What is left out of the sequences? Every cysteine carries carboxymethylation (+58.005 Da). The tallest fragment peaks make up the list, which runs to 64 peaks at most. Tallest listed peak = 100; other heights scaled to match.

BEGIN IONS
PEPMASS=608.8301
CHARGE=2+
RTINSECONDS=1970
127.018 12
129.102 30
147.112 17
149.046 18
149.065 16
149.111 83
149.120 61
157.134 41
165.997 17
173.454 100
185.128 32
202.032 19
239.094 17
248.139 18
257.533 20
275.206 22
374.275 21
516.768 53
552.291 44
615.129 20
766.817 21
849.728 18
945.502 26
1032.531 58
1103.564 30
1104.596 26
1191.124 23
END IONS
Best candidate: IASNQS(fo)VDVKK 0.75 / IAS(fo)NQSVDVKK 0.05 / something unlisted 0.20
The peaks do not settle the modification site.
Measured neutral mass: 1215.646 Da
Identified fragments for the leading candidate:
129.102	y1-18
147.112	y1
157.134	a2
185.128	b2
275.206	y2
374.275	y3
516.768	y9(2+)
552.291	y10(2+)
945.502	y8
1032.531	y9
1103.564	y10

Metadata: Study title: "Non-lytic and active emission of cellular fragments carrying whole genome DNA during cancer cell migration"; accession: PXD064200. Sampled organism(s): Mus musculus. Digestion of the proteins employed trypsin. Data were collected on Orbitrap Fusion.